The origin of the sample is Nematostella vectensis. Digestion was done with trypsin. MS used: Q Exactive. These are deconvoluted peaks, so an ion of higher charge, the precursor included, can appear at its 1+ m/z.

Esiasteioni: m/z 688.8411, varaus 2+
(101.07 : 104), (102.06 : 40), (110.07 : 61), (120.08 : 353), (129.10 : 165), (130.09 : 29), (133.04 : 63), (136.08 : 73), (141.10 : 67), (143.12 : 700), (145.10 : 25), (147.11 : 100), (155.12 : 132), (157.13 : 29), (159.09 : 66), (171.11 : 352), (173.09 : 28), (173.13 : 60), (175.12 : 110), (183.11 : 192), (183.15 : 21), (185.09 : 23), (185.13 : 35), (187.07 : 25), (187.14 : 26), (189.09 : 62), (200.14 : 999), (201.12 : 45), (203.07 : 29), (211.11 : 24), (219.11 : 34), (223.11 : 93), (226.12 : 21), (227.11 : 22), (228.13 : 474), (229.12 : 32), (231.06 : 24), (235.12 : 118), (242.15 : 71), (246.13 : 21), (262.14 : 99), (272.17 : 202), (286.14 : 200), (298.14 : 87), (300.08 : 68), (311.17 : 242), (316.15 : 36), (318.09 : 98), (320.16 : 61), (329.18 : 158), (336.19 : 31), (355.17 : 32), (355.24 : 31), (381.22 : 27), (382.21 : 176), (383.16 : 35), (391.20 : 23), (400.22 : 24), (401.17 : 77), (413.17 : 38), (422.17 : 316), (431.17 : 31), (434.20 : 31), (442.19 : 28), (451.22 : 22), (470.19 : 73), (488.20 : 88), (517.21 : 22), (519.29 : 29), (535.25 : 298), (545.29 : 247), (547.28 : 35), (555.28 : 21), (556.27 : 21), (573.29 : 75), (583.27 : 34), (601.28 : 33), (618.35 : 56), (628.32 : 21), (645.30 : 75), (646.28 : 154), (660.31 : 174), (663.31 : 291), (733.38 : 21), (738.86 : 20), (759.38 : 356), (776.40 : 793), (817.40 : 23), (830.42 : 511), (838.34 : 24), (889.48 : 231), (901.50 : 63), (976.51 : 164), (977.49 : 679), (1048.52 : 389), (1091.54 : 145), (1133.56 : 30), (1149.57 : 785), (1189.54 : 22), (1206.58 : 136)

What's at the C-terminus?
K, lysine.

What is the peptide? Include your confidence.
{"GLDDSIIQLC[+57.0215]DK": "99%"}

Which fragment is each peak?
imm(Q) 101.07
y1-H2O 129.10
y1-NH3 130.09
imm(C(cam)) 133.04
a2 143.12
y1 147.11
b2 171.11
y2 262.14
b3 286.14
internal-DSI-H2O 298.14
internal-DDS-H2O 300.08
internal-DSI 316.15
internal-DDS 318.09
internal-IIQ 355.24
b4-H2O 383.16
b4 401.17
y3 422.17
internal-LDDS 431.17
b5-H2O 470.19
b5 488.20
internal-QLC[+57.0215]D 517.21
y4 535.25
b6-H2O 583.27
b6 601.28
y5-H2O 645.30
y5-NH3 646.28
y5 663.31
y6 776.40
y7 889.48
y8 976.51
y9 1091.54
y10-NH3 1189.54

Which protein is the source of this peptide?
Uncharacterized protein (NEMVEDRAFT_v1g210949, A7SEB8), residues 75 to 86.

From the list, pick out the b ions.
b2, b3, b4, b5 and b6.

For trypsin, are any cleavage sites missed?
Missed cleavages: none.

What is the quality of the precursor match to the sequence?
m/z (calc) = 688.8399; error = +1.7 ppm.